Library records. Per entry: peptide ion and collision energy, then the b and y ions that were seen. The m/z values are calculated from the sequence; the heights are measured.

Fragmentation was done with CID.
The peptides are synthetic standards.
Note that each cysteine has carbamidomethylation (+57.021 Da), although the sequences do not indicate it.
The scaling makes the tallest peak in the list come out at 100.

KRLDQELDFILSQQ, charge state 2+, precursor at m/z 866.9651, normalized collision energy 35
275.135 4 y2
285.203 1 b2
362.167 15 y3
398.287 1 b3
442.253 2 b7(2+)
475.251 23 y4
499.767 1 b8(2+)
513.314 37 b4
573.301 6 b9(2+)
588.335 9 y5
629.843 17 b10(2+)
641.373 7 b5
686.385 28 b11(2+)
729.901 18 b12(2+)
735.404 33 y6
770.416 17 b6
793.930 64 b13(2+)
802.918 10 y13(2+)
850.430 7 y7
883.500 24 b7
963.515 3 y8
998.527 100 b8
1092.557 2 y9
1145.595 32 b9
1220.616 15 y10
1258.679 84 b10
1335.643 1 y11
1371.763 80 b11
1448.727 1 y12
1458.795 16 b12
1586.854 5 b13
1604.828 3 y13

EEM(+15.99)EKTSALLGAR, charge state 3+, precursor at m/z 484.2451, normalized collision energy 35
152.092 1 y3(2+)
175.119 3 y1
208.634 5 y4(2+)
246.156 4 y2
259.092 1 b2
265.176 7 y5(2+)
300.695 2 y6(2+)
303.178 100 y3
332.136 1 b5(2+)
344.211 1 y7(2+)
382.660 1 b6(2+)
406.128 1 b3
416.262 52 y4
426.176 1 b7(2+)
458.782 2 y9(2+)
461.695 5 b8(2+)
518.237 15 b9(2+)
523.304 2 y10(2+)
529.346 17 y5
535.170 1 b4
574.779 16 b10(2+)
596.821 4 y11(2+)
600.383 5 y6
603.290 2 b11(2+)
638.808 1 b12(2+)
661.343 5 y12(2+)
663.265 1 b5
687.415 2 y7
764.313 1 b6
788.462 1 y8
851.345 1 b7
916.557 1 y9
922.382 2 b8
1035.466 2 b9

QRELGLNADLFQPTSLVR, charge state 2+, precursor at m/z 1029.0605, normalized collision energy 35
285.167 1 b2
387.271 1 y3
414.210 1 b3
474.303 2 y4
499.257 1 b9(2+)
527.294 2 b4
575.351 3 y5
584.315 1 b5
588.325 1 y10(2+)
629.333 2 b11(2+)
672.404 15 y6
680.865 3 y12(2+)
693.362 2 b12(2+)
697.399 2 b6
737.407 1 y13(2+)
741.889 1 b13(2+)
792.412 2 b14(2+)
800.462 5 y7
811.442 3 b7
822.459 5 y15(2+)
882.479 6 b8
892.471 5 b16(2+)
942.005 5 b17(2+)
947.531 9 y8
965.031 12 y17(2+)
997.506 83 b9
1060.615 100 y9
1110.590 3 b10
1175.642 7 y10
1246.679 7 y11
1257.659 4 b11
1360.722 6 y12
1385.717 7 b12
1473.806 2 y13
1482.770 1 b13
1530.828 5 y14
1583.818 1 b14
1643.911 4 y15
1670.850 1 b15
1772.954 5 y16
1783.934 1 b16
1883.002 7 b17

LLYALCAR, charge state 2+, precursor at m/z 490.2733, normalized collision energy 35
175.119 1 y1
227.175 28 b2
246.156 2 y2
260.139 1 y4(2+)
295.658 1 y5(2+)
377.189 23 y6(2+)
390.239 10 b3
406.187 18 y3
433.731 5 y7(2+)
461.276 14 b4
519.271 22 y4
574.360 11 b5
590.308 23 y5
734.391 2 b6
753.371 100 y6
805.428 2 b7
866.455 2 y7

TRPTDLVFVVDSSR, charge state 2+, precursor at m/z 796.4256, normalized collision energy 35
258.156 16 b2
262.151 12 y2
349.183 58 y3
355.209 7 b3
392.222 6 b7(2+)
405.211 6 y7(2+)
456.257 5 b4
464.210 14 y4
511.287 14 y9(2+)
515.290 4 b9(2+)
563.278 14 y5
568.801 6 y10(2+)
571.283 100 b5
619.325 9 y11(2+)
622.338 14 b11(2+)
662.347 22 y6
667.851 26 y12(2+)
684.367 37 b6
709.370 12 b13(2+)
783.436 15 b7
809.415 30 y7
908.484 22 y8
930.504 16 b8
1021.568 94 y9
1029.573 17 b9
1128.641 11 b10
1136.595 13 y10
1237.642 14 y11
1243.668 84 b11
1330.700 6 b12
1334.695 66 y12
1417.732 18 b13

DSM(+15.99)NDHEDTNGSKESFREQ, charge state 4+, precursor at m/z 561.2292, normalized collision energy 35
203.066 21 b2
216.614 4 y3(2+)
276.119 4 y2
290.148 2 y4(2+)
308.491 1 y7(3+)
333.664 6 y5(2+)
337.502 1 y8(3+)
350.102 28 b3
356.509 2 y9(3+)
358.619 6 b6(2+)
398.185 6 y6(2+)
423.140 16 b7(2+)
432.220 19 y3
462.233 22 y7(2+)
464.145 12 b4
466.548 5 y12(3+)
480.654 12 b8(2+)
505.749 16 y8(2+)
509.562 16 y13(3+)
526.199 33 b14(3+)
531.177 66 b9(2+)
534.259 77 y9(2+)
579.172 42 b5
579.289 42 y4
588.199 32 b10(2+)
591.281 82 y10(2+)
593.591 58 y15(3+)
604.232 5 b16(3+)
616.710 11 b11(2+)
641.805 68 y11(2+)
656.266 7 b17(3+)
666.321 82 y5
699.280 81 b18(3+)
699.318 81 y12(2+)
709.628 100 y18(3+)
716.230 8 b6
724.273 9 b13(2+)
763.840 62 y13(2+)
788.794 3 b14(2+)
795.363 53 y6
832.369 11 y14(2+)
845.273 3 b7
889.882 3 y15(2+)
923.458 4 y7
960.300 4 b8
983.895 1 b17(2+)
1010.490 1 y8
1020.422 1 y17(2+)
1048.417 1 b18(2+)
1061.348 2 b9
1067.512 1 y9
1175.391 1 b10
1181.555 1 y10
1232.412 1 b11
1282.602 1 y11
1319.444 1 b12
1397.629 1 y12